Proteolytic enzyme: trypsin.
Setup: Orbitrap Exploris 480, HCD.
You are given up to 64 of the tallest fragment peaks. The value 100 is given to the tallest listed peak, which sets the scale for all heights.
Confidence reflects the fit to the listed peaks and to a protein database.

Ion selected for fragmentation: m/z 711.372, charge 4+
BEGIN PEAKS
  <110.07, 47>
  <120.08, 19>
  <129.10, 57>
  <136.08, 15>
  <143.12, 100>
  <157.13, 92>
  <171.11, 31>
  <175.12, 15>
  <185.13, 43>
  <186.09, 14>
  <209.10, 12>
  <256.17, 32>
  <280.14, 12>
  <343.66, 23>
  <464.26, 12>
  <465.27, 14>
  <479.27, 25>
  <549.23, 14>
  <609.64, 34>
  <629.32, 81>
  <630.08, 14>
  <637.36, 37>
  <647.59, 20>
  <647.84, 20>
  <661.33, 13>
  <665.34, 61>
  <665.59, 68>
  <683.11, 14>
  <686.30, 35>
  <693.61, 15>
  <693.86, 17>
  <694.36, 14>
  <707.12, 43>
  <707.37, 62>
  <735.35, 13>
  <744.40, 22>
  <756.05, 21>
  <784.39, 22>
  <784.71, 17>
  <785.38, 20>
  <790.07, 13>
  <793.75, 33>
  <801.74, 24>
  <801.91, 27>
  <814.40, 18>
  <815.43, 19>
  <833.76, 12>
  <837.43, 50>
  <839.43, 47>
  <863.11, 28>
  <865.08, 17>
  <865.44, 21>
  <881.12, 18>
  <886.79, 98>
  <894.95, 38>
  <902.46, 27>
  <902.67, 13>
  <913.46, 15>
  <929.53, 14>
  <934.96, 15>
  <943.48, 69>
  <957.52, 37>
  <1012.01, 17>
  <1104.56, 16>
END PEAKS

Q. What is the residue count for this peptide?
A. The peptide has 26 residues.

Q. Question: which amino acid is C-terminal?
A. N (asparagine).

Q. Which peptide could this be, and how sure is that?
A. AIAAHLKDHPDADVDELIRAALRSMN
Confidence: 99%

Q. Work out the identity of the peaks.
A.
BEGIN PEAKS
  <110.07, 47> imm H
  <120.08, 19> unassigned
  <129.10, 57> unassigned
  <136.08, 15> unassigned
  <143.12, 100> unassigned
  <157.13, 92> a2+
  <171.11, 31> unassigned
  <175.12, 15> unassigned
  <185.13, 43> b2+
  <186.09, 14> unassigned
  <209.10, 12> internal-AH
  <256.17, 32> b3+
  <280.14, 12> internal-AAH
  <343.66, 23> unassigned
  <464.26, 12> b5+
  <465.27, 14> unassigned
  <479.27, 25> b9++
  <549.23, 14> unassigned
  <609.64, 34> unassigned
  <629.32, 81> y17+++
  <630.08, 14> unassigned
  <637.36, 37> y11++
  <647.59, 20> y23++++
  <647.84, 20> y23++++ 13C
  <661.33, 13> unassigned
  <665.34, 61> y24++++
  <665.59, 68> y24++++ 13C
  <683.11, 14> unassigned
  <686.30, 35> unassigned
  <693.61, 15> y25++++
  <693.86, 17> y25++++ 13C
  <694.36, 14> b19+++
  <707.12, 43> parent-NH3++++
  <707.37, 62> parent-NH3++++ 13C
  <735.35, 13> unassigned
  <744.40, 22> y13++
  <756.05, 21> y20+++
  <784.39, 22> unassigned
  <784.71, 17> unassigned
  <785.38, 20> b15++
  <790.07, 13> unassigned
  <793.75, 33> y21+++
  <801.74, 24> unassigned
  <801.91, 27> y14++
  <814.40, 18> unassigned
  <815.43, 19> unassigned
  <833.76, 12> unassigned
  <837.43, 50> y15++
  <839.43, 47> y22+++
  <863.11, 28> y23+++
  <865.08, 17> unassigned
  <865.44, 21> unassigned
  <881.12, 18> unassigned
  <886.79, 98> y24+++
  <894.95, 38> y16++
  <902.46, 27> unassigned
  <902.67, 13> unassigned
  <913.46, 15> unassigned
  <929.53, 14> unassigned
  <934.96, 15> y17-NH3++
  <943.48, 69> y17++
  <957.52, 37> b9+
  <1012.01, 17> y18++
  <1104.56, 16> unassigned
END PEAKS